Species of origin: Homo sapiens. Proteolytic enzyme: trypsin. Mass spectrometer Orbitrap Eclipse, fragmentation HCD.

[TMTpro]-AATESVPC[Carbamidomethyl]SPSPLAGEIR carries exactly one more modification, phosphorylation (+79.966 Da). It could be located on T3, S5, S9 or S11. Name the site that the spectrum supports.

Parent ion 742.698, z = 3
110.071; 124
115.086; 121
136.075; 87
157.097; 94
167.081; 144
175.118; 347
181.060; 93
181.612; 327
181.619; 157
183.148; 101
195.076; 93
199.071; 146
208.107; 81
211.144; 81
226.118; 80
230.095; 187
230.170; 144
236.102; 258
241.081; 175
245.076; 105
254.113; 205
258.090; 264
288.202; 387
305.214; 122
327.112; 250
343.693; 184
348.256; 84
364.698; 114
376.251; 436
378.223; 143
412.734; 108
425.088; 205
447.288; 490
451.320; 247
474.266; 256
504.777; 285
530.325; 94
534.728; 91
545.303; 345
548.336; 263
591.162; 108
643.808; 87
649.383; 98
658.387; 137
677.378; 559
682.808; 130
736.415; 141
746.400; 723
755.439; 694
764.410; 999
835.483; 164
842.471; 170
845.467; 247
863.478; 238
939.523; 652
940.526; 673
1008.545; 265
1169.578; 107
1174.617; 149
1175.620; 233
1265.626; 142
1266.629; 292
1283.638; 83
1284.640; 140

Assigned site S9: [TMTpro]-AATESVPC[Carbamidomethyl]S[Phospho]PSPLAGEIR. A modification at S9 accounts for y8 at 842.471 and y9 at 939.523, whereas one at S11 does not. b5 at 764.410 and b6 at 863.478 will fit S9 but will not fit S5. Looking at b3 at 548.336, b4 at 677.378 and b5 at 764.410, the match is with S9, not with T3.

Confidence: 99%
Ions assigned: 764.410 (b5); 746.400 (b5-H2O); 755.439 (y7); 940.526 (y9 iso1); 939.523 (y9); 677.378 (b4); 447.288 (b2); 376.251 (b1); 288.202 (y2); 175.118 (y1); 545.303 (y5); 504.777 (y10-H3PO4++); 1008.545 (y10-H3PO4); 258.090 (int. PC[Carbamidomethyl]); 548.336 (b3); 474.266 (y4); 845.467 (b6-H2O); 863.478 (b6); 425.088 (int. PC[Carbamidomethyl]S[Phospho]); 230.095 (int. PC[Carbamidomethyl]-CO); 842.471 (y8); 835.483 (a6); 378.223 (y7++); 1265.626 (y12-H3PO4); 736.415 (a5); 658.387 (y6); 305.214 (tag ion); 412.734 (y8-H2O++); 183.148 (int. PL-CO); 649.383 (a4); 530.325 (b3-H2O); 348.256 (a1); 211.144 (int. PL)